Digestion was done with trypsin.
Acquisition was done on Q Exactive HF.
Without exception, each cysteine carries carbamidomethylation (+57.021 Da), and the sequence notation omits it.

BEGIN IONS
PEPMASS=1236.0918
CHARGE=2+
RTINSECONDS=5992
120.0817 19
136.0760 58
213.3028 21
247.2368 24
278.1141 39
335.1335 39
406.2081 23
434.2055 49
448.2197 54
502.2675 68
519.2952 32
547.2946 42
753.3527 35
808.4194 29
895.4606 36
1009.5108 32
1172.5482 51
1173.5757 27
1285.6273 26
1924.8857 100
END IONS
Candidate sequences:
#1 LGYNVPSYEYLYNSGEQYALK, fairly high
Theoretical neutral mass: 2470.1693 Da | Precursor mass error: -0.1 ppm | Bond coverage: 7 of 20 | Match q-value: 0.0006 | Order not shown by the fragments: L1-N4, P6-Y10, G15-K21
Explained peaks:
808.4194	y7
895.4606	y8
1009.5108	y9
1172.5482	y10
1285.6273	y11
1924.8857	y16
448.2197	b4
547.2946	b5
519.2952	a5
278.1141	YN internal
335.1335	GYN internal
434.2055	GYNV internal
136.0760	imm Y